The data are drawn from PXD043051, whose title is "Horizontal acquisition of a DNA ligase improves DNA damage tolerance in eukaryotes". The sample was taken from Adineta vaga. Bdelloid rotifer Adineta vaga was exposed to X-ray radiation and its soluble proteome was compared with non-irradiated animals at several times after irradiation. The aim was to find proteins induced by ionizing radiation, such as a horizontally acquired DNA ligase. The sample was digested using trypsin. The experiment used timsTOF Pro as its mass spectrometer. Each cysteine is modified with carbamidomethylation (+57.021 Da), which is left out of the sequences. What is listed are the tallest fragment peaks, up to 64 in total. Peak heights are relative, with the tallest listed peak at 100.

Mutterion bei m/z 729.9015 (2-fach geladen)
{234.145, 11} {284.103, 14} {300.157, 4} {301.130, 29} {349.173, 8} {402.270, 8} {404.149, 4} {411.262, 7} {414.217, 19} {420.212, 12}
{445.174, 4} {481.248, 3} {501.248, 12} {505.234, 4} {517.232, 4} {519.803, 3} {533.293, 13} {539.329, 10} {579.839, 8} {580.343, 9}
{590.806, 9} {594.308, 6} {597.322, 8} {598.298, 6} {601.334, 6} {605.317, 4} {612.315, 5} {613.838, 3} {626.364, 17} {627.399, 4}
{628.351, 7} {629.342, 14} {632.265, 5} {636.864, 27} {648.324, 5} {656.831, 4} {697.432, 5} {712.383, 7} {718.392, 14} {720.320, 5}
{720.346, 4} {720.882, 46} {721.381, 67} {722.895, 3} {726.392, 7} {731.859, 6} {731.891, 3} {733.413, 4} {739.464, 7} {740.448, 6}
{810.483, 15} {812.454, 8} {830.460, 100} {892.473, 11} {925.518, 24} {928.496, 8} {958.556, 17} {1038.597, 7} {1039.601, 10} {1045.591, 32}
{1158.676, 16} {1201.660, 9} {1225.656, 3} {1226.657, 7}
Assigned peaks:
  234.145 y2
  284.103 b2-NH3
  300.157 internal LAD
  301.130 b2
  349.173 y3
  411.262 internal PSLL
  414.217 b3
  420.212 y4
  501.248 b4
  533.293 y5
  579.839 y11++
  580.343 y11++ isotope
  597.322 internal PSLLAD
  612.315 b5-NH3
  628.351 y12-NH3++
  629.342 b5
  636.864 y12++
  721.381 p-NH3++
  726.392 b6
  733.413 y7
  812.454 y8-H2O
  830.460 y8
  958.556 y9
  1039.601 b9
  1045.591 y10
  1158.676 y11
  1225.656 b11
Likeliest peptide: WNISKPSLLADSK, almost certain
Mods: none
Elemental formula: C66H107N17O20
Precursor error: +0.4 ppm
Bond coverage: 10 of 12
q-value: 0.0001
Observed mass: 1457.788 Da